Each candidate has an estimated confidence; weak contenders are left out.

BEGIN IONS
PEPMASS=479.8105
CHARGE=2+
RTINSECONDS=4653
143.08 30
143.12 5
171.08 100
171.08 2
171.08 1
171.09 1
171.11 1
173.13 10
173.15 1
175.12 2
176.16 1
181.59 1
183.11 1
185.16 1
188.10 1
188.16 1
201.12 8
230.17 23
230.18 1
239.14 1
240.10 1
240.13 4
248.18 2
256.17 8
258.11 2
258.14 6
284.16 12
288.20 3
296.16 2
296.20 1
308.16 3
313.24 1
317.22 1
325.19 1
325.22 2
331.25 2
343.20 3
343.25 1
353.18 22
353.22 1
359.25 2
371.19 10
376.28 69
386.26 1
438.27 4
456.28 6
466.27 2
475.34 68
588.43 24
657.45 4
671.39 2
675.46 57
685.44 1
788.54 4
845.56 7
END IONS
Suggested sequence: [Acetyl]-AVASLVK[TMT6plex]
Certainty: 45%
Could also be: [Acetyl]-AVASVLK[TMT6plex] (30%); other (25%)
Ions assigned, assuming the first: {"internal VA-CO": 143.12, "internal VA": 171.11, "internal SL-CO": 173.13, "internal SL-H2O": 183.11, "internal SL": 201.12, "cleaved tag": 230.17, "internal VAS-H2O": 240.13, "a3": 256.17, "internal VAS": 258.14, "b3": 284.16, "a4": 343.20, "b4-H2O": 353.18, "y1-NH3": 359.25, "b4": 371.19, "y1": 376.28, "b5-H2O": 466.27, "y2": 475.34, "y3": 588.43, "y4-H2O": 657.45, "y4": 675.46, "y6": 845.56}

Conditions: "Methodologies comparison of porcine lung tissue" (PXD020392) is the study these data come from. This one is from Sus scrofa domesticus. Lung proteins extracted by boiling in SDS/NP-40 lysis buffer, BCA and in-gel quantitation, TMT 11-plex labelling, peptide fractionation, Orbitrap LC-MS with MS2, SPS-MS3 or RTS-MS3 acquisition. The sample: material: lung tissue; tmt mix: control and hydrogen sulfide inhalation lung samples; fraction: fraction 4. Proteolysis: trypsin. The mass spectrometer used was Orbitrap Fusion Lumos, with HCD as the fragmentation method.